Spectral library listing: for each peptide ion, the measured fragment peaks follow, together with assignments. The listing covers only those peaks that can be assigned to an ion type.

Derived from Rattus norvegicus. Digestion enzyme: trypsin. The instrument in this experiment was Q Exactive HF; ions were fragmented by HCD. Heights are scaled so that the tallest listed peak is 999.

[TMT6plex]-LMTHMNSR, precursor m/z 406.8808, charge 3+
104.054	96	imm M
110.072	999	imm H
112.087	167	imm R-NH3
158.093	247	y1-NH3
175.119	763	y1
230.171	803	whole tag
322.649	103	y5(2+)
343.254	192	b1
356.703	68	b4(2+)
376.191	201	y3
474.294	237	b2
507.235	442	y4
547.340	63	a3
557.334	106	b3-H2O
575.346	255	b3
644.295	76	y5
Match confidence: 99%

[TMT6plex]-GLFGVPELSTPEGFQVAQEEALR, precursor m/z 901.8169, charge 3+
101.071	35	imm Q
120.081	53	imm F
175.119	93	y1
199.108	119	internal-TP
227.103	352	internal-PE
230.170	54	whole tag
284.124	94	internal-PEG
288.203	33	y2
340.187	97	internal-PEL
359.245	58	y3
400.277	32	b2
431.194	35	internal-PEGF
488.283	54	y4
547.347	42	b3
559.253	63	internal-PEGFQ
604.367	182	b4
617.327	65	y5
675.442	157	a5
703.435	999	b5
728.365	29	y6-NH3
737.371	177	y13(2+)
745.385	91	y6
816.422	270	y7
915.489	172	y8
929.531	289	b7
1042.618	121	b8
1111.638	50	b9-H2O
1129.650	73	b9
1190.621	46	y10
1212.686	66	b10-H2O
1230.692	112	b10
1247.640	124	y11
1376.686	48	y12
1473.736	412	y13
1574.785	27	y14
Match confidence: 99%